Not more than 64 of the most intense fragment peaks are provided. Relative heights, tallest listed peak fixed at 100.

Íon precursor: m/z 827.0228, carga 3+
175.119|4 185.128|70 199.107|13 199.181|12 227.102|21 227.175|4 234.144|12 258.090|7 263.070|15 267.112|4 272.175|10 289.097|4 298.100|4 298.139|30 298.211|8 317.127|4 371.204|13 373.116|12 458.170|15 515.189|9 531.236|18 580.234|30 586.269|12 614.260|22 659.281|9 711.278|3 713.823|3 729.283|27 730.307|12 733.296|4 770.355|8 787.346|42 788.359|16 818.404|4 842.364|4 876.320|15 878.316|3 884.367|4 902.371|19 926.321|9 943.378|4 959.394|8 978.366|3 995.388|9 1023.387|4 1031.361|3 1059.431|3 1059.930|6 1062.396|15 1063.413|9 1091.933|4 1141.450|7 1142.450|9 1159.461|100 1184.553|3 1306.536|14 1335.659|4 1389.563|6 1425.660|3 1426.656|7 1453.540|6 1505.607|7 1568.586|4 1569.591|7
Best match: ALLPEAC[Carbamidomethyl]GVDM[Oxidation]FPC[Carbamidomethyl]DGAQC[Carbamidomethyl]HSK (0.99)
Formula: C102H159N29O35S4 | Measured neutral mass: 2478.047 Da | Order not shown by the fragments: A1-L2, P4-E5, A6-V9, G16-A17, S21-K22
Labelled peaks: 185.128 (b2) | 199.107 (int. PE-CO) | 199.181 (int. LL-CO) | 227.102 (int. PE) | 227.175 (int. LL) | 234.144 (y2) | 258.090 (int. PC[Carbamidomethyl]) | 263.070 (int. DM[Oxidation]) | 289.097 (int. QC[Carbamidomethyl]) | 298.139 (int. PEA) | 298.211 (b3) | 317.127 (int. C[Carbamidomethyl]GV) | 371.204 (y3) | 373.116 (int. PC[Carbamidomethyl]D) | 458.170 (int. PEAC[Carbamidomethyl]) | 515.189 (int. PEAC[Carbamidomethyl]G) | 531.236 (y4) | 580.234 (y10++) | 614.260 (int. PEAC[Carbamidomethyl]GV) | 659.281 (y5) | 787.346 (y7) | 884.367 (y8-H2O) | 902.371 (y8) | 978.366 (y17++) | 1062.396 (y9) | 1141.450 (y10-H2O) | 1142.450 (y10-NH3) | 1159.461 (y10) | 1306.536 (y11) | 1389.563 (y12-CH4SO) | 1453.540 (y12) | 1568.586 (y13) | 1569.591 (y13 13C)

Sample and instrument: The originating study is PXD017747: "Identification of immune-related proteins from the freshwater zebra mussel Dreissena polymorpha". Sampled organism(s): Dreissena polymorpha. Proteolysis: trypsin. Instrument | Q Exactive HF.